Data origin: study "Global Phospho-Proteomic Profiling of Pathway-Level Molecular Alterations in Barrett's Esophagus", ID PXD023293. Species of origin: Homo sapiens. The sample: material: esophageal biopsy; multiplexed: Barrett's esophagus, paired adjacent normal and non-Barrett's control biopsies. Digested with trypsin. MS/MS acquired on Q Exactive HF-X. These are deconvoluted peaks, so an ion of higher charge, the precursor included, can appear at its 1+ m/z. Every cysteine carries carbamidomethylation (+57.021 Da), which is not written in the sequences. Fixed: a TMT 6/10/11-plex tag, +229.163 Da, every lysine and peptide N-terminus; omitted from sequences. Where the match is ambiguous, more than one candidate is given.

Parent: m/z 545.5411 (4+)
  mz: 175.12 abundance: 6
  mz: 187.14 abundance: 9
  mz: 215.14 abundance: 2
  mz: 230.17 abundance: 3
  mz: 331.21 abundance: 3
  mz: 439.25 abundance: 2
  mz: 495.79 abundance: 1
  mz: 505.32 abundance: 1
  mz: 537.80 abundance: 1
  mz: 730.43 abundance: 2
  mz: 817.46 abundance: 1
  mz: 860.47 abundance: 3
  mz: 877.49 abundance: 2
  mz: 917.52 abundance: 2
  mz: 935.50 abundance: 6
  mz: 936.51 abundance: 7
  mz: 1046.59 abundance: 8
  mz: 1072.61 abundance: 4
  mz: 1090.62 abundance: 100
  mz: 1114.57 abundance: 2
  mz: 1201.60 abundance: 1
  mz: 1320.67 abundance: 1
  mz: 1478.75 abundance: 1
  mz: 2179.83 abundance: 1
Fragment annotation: [(505.32, "y(2)"), (730.43, "y(4)"), (1114.57, "b(5)"), (1201.60, "b(6)"), (230.17, "whole tag")]
Possible identities:
1. KHCDDSFTPQEK [0.90]
PTMs: only the fixed ones
Mass error: +0.2 ppm
Bonds covered: 4 of 11
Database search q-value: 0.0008
From protein: Oxygen-dependent coproporphyrinogen-III oxidase, mitochondrial (CPOX, P36551)
Residues: 371-382
Precursor neutral mass: 2178.135 Da
Stretches of unproven order: K1-D5, F7-T8, P9-Q10, E11-K12